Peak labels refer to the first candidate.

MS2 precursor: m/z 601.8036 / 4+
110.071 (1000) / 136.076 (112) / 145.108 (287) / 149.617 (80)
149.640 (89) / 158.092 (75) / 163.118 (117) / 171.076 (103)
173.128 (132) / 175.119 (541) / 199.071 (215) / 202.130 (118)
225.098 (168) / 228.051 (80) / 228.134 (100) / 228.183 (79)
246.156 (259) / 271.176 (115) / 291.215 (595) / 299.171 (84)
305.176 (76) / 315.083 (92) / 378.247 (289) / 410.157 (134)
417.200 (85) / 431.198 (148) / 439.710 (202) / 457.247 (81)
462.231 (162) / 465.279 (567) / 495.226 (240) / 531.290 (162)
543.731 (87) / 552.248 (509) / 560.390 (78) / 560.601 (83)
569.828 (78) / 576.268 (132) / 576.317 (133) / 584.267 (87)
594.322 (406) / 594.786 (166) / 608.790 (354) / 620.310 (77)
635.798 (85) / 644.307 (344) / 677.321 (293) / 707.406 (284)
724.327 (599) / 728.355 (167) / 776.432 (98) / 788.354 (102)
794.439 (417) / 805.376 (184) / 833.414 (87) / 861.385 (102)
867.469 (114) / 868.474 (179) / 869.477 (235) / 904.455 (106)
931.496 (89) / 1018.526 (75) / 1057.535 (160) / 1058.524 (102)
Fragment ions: {"y1": 291.22, "y2": 378.25, "y3": 465.28, "y4": 594.32, "y5": 707.41, "y6": 794.44, "y7": 931.50, "y8": 1018.53, "b1": 246.16, "b3": 462.23, "b5": 724.33, "b6": 861.39, "b6^2": 431.20, "b7^2": 495.23, "b8^2": 552.25, "b9^2": 608.79, "b10^2": 644.31, "y4-H2O": 576.32, "y6-H2O": 776.43, "y7-H2O^2": 457.25, "b8-NH3^2": 543.73, "b10-NH3^2": 635.80, "b12-H2O^2": 728.36, "SH internal": 225.10, "NL internal": 228.13, "NLA internal": 299.17, "SLES internal": 417.20, "immonium H": 110.07, "cleaved tag": 145.11}
Matches: {"(+144.10)-TSEFDHQNLAVSHSLESSK(+144.10)": 0.99}
PTMs: an iTRAQ 4-plex tag on the N-terminus and an iTRAQ 4-plex tag on K19; Molecular formula: C97[13C]6H162N28[15N]2O36; Bonds covered: 16 of 18; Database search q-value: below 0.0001; Protein: Spermatogenesis associated 31 subfamily D, member 1C (Spata31d1c, E9QAF1); Residues: 355-373; Protein's organism: Mus musculus; Precursor neutral mass: 2403.185 Da; Residues the ladder does not order: S2-E3, F4-D5

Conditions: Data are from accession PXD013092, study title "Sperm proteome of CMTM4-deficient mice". The biological material was derived from Mus musculus. Experimental condition: material: sperm; itraq mix: Cmtm4 knockout and wild type. Protein cleavage by trypsin. Spectrometer: Q Exactive.